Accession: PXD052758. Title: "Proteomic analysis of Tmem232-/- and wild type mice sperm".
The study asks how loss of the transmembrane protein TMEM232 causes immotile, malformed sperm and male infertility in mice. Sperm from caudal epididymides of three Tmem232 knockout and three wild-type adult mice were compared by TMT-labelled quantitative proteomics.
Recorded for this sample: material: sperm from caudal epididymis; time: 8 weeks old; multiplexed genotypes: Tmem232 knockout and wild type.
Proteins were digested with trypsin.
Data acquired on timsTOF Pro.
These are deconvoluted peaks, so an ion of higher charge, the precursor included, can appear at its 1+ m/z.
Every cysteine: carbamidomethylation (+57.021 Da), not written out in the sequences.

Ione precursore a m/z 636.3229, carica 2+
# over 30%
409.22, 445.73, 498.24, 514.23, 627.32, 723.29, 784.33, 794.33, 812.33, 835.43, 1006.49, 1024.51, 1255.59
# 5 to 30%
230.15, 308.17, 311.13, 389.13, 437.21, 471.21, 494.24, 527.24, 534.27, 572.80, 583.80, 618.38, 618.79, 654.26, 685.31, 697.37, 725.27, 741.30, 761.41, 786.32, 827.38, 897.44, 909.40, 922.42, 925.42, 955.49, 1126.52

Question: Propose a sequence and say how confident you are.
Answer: ELGHGCSALVTK
Estimated confidence: confident, 99%

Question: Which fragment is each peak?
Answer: {"y6+": 618.38, "y8+": 835.43, "b4+": 437.21, "b5+": 494.24, "b6+": 654.26, "b7+": 741.30, "b8+": 812.33, "b9+": 925.42, "b10+": 1024.51, "y2-H2O+": 230.15, "y8-H2O++": 409.22, "b7-H2O+": 723.29, "b8-H2O+": 794.33, "b10-H2O+": 1006.49, "prec-H2O++": 627.32}

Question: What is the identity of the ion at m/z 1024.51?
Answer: The ion observed at m/z 1024.51 is b10+. It represents the first 10 residues (ELGHGCSALV), charge 1+.

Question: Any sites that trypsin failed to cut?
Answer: No site was missed.